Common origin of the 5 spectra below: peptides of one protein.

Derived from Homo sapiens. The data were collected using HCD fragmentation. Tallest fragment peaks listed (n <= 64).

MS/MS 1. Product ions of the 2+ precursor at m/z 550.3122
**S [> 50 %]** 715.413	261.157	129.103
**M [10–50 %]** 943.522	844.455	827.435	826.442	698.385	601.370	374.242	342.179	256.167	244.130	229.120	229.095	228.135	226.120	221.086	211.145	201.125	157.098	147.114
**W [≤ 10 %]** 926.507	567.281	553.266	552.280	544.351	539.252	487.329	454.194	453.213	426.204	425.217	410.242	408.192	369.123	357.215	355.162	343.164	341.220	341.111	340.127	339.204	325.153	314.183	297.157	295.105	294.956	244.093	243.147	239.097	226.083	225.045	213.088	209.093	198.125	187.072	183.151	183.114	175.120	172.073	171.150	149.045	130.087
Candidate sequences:
  GVVENGGIINK: 99%
Peak assignments:
m/z 147.114: y1
m/z 261.157: y2
m/z 374.242: y3
m/z 487.329: y4
m/z 544.351: y5
m/z 601.370: y6
m/z 715.413: y7
m/z 844.455: y8
m/z 943.522: y9
m/z 157.098: b2
m/z 256.167: b3
m/z 130.087: y1-NH3
m/z 243.147: y2-H2O
m/z 244.130: y2-NH3
m/z 357.215: y3-NH3
m/z 698.385: y7-NH3
m/z 826.442: y8-H2O
m/z 827.435: y8-NH3
m/z 926.507: y9-NH3
m/z 539.252: b6-NH3
m/z 129.103: a2
m/z 172.073: int NG
m/z 201.125: int VE-CO
m/z 226.083: int EN-H2O
m/z 228.135: int IN
m/z 229.095: int NGG
m/z 229.120: int VE
m/z 244.093: int EN
m/z 325.153: int VEN-H2O
m/z 341.220: int IIN
m/z 342.179: int NGGI
m/z 343.164: int VEN

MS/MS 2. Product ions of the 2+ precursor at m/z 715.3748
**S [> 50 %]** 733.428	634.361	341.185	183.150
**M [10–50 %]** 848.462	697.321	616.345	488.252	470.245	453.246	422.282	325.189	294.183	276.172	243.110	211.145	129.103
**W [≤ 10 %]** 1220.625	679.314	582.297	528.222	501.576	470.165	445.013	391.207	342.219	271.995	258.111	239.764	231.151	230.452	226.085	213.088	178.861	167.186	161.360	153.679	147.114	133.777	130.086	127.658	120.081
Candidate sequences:
  PLNQQ[Deamidated]DVPDKFK: 90%
  PLNQ[Deamidated]QDVPDKFK: 10%
The fragments leave the site open.
Peak assignments for the first candidate:
m/z 147.114: y1
m/z 294.183: y2
m/z 422.282: y3
m/z 634.361: y5
m/z 733.428: y6
m/z 848.462: y7
m/z 211.145: b2
m/z 325.189: b3
m/z 453.246: b4
m/z 582.297: b5
m/z 697.321: b6
m/z 129.103: y1-H2O
m/z 130.086: y1-NH3
m/z 276.172: y2-H2O
m/z 616.345: y5-H2O
m/z 679.314: b6-H2O
m/z 183.150: a2
m/z 213.088: int PD
m/z 243.110: int NQ
m/z 258.111: int QQ[Deamidated]
m/z 341.185: int PDK
m/z 488.252: int PDKF
m/z 120.081: imm. F

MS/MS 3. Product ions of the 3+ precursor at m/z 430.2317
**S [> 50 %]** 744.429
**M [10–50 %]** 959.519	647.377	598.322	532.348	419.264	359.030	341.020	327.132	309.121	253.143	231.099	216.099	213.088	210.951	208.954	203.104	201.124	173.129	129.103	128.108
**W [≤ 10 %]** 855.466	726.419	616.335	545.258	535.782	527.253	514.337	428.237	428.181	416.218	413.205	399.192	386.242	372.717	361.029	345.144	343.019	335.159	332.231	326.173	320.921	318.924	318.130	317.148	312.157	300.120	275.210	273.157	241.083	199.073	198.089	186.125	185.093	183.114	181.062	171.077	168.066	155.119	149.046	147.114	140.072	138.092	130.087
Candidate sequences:
  VTESQPDLSGKK: 99%
Peak assignments:
m/z 147.114: y1
m/z 275.210: y2
m/z 332.231: y3
m/z 419.264: y4
m/z 532.348: y5
m/z 647.377: y6
m/z 744.429: y7
m/z 372.717: y7²⁺
m/z 959.519: y9
m/z 201.124: b2
m/z 545.258: b5
m/z 129.103: y1-H2O
m/z 130.087: y1-NH3
m/z 514.337: y5-H2O
m/z 726.419: y7-H2O
m/z 855.466: y8-NH3
m/z 428.237: y8-NH3²⁺
m/z 535.782: y10-H2O²⁺
m/z 183.114: b2-H2O
m/z 312.157: b3-H2O
m/z 399.192: b4-H2O
m/z 527.253: b5-H2O
m/z 173.129: a2
m/z 185.093: int PD-CO
m/z 186.125: int GK
m/z 198.089: int SQ-H2O
m/z 203.104: int TE-CO
m/z 213.088: int PD
m/z 216.099: int SQ
m/z 231.099: int TE
m/z 273.157: int SGK
m/z 300.120: int TES-H2O
m/z 318.130: int TES
m/z 326.173: int PDL
m/z 327.132: int ESQ-H2O
m/z 345.144: int ESQ
m/z 386.242: int LSGK
m/z 413.205: int PDLS
m/z 428.181: int SQPD
m/z 598.322: int PDLSGK

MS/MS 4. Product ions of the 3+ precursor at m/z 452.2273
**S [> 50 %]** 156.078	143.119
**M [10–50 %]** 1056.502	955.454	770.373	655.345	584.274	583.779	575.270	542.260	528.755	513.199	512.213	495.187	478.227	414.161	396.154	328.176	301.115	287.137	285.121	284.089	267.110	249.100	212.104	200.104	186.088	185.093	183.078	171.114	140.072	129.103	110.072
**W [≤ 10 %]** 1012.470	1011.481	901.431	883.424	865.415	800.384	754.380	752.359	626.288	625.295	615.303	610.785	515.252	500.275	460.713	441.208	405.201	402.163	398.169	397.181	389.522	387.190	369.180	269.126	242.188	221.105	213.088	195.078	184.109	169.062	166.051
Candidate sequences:
  VAQTGQDLKEEH: 99%
Peak assignments:
m/z 156.078: y1
m/z 285.121: y2
m/z 414.161: y3
m/z 542.260: y4
m/z 655.345: y5
m/z 328.176: y5²⁺
m/z 770.373: y6
m/z 955.454: y8
m/z 478.227: y8²⁺
m/z 1056.502: y9
m/z 528.755: y9²⁺
m/z 171.114: b2
m/z 267.110: y2-H2O
m/z 396.154: y3-H2O
m/z 752.359: y6-H2O
m/z 441.208: y7-NH3²⁺
m/z 583.779: y10-H2O²⁺
m/z 584.274: y10-NH3²⁺
m/z 143.119: a2
m/z 186.088: int GQ
m/z 200.104: int AQ
m/z 242.188: int LK
m/z 269.126: int QTG-H2O
m/z 287.137: int QTG
m/z 301.115: int GQD
m/z 369.180: int KEE-H2O
m/z 387.190: int KEE
m/z 402.163: int TGQD
m/z 500.275: int LKEE
m/z 110.072: imm. H

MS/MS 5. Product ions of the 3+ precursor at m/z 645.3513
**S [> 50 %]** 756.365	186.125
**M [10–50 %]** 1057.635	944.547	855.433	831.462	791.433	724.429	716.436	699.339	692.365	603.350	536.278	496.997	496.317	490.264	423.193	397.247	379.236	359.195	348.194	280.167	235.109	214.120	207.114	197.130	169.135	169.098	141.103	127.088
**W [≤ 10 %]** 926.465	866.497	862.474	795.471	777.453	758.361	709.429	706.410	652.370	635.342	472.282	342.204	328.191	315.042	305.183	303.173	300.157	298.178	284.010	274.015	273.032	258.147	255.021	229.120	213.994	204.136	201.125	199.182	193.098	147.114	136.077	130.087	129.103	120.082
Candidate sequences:
  NVPVTVVLDAAVGYIM[Oxidation]EK: 99%
Peak assignments:
m/z 147.114: y1
m/z 423.193: y3
m/z 536.278: y4
m/z 699.339: y5
m/z 756.365: y6
m/z 855.433: y7
m/z 926.465: y8
m/z 214.120: b2
m/z 709.429: b7
m/z 129.103: y1-H2O
m/z 130.087: y1-NH3
m/z 258.147: y2-H2O
m/z 359.195: y3-CH4SO
m/z 472.282: y4-CH4SO
m/z 635.342: y5-CH4SO
m/z 692.365: y6-CH4SO
m/z 791.433: y7-CH4SO
m/z 862.474: y8-CH4SO
m/z 186.125: a2
m/z 280.167: int PVT-H2O
m/z 298.178: int PVT
m/z 300.157: int LDA
m/z 328.191: int VLD
m/z 397.247: int VPVT
m/z 496.317: int PVTVV
m/z 136.077: imm. Y

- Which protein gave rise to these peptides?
  Translation initiation factor eIF2B subunit alpha (EIF2B1, Q14232).

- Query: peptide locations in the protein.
  VTESQPDLSGKK (152-163), NVPVTVVLDAAVGYIMEK (172-189), GVVENGGIINK (199-209), PLNQQDVPDKFK (240-251), VAQTGQDLKEEH (259-270).

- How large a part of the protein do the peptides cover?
  65 of 305 residues (21%).